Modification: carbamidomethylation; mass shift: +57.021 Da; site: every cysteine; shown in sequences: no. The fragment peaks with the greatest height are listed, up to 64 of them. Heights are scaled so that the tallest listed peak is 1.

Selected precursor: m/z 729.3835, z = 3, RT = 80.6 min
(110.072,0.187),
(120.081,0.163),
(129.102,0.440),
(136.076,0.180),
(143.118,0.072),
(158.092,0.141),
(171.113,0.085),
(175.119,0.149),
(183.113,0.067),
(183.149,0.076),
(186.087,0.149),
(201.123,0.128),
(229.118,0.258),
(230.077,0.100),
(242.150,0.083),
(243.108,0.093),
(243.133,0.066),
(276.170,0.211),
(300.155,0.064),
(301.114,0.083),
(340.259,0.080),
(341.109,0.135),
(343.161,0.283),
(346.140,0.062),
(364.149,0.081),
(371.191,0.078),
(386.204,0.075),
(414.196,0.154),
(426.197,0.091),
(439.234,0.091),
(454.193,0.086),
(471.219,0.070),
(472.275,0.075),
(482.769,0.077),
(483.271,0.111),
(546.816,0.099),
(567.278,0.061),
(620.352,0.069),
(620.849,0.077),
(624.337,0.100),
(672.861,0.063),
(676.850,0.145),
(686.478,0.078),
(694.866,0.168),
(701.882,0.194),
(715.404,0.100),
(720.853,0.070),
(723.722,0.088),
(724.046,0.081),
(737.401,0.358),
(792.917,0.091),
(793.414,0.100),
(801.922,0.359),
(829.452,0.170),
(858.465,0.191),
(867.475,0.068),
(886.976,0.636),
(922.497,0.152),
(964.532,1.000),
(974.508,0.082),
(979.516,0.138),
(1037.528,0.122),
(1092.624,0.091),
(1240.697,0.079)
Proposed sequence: LDNAGLEAYFKPHGNVVSVR
Certainty: 0.99
Modifications: none
Explained intensity: 74%
Backbone bonds with an ion: 12 of 19
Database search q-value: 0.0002
Protein: Nuclear localization sequence binding protein (A0A0F7SMB4)
Protein's organism: Phaffia rhodozyma
Precursor neutral mass: 2185.129 Da
Stretches of unproven order: L1-D2, H13-V19
Ions assigned:
y1: 175.119
y8: 867.475
y9: 964.532
y9^2: 482.769
y10: 1092.624
y10^2: 546.816
y11^2: 620.352
y12^2: 701.882
y13^2: 737.401
y14^2: 801.922
y15^2: 858.465
y16^2: 886.976
y17^2: 922.497
y18^2: 979.516
b2: 229.118
b3: 343.161
b4: 414.196
b5: 471.219
y1-17: 158.092
y14-18^2: 792.917
y14-17^2: 793.414
b5-17: 454.193
b6-17: 567.278
a2: 201.123
a4: 386.204
GL-28 internal: 143.118
GL internal: 171.113
NA internal: 186.087
DN internal: 230.077
AGL internal: 242.150
NAG internal: 243.108
LE internal: 243.133
FK internal: 276.170
GLE internal: 300.155
DNA internal: 301.114
EAY-18 internal: 346.140
EAY internal: 364.149
AGLE internal: 371.191
YFK internal: 439.234
H immonium: 110.072
F immonium: 120.081
Y immonium: 136.076
y11^2 13C: 620.849

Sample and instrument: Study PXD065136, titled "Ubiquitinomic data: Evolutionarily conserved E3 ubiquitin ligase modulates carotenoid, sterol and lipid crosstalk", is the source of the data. The analysed material came from Phaffia rhodozyma. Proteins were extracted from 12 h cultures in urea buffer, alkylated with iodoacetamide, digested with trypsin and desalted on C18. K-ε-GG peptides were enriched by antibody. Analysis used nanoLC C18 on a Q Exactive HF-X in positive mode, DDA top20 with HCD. The sample: strain: CBS 6938; genotype: wild type; material: cells; time: 12 h culture; extract: K-ε-GG ubiquitin remnant peptide enrichment. The proteins underwent trypsin digestion. These are HCD spectra acquired on Q Exactive HF-X.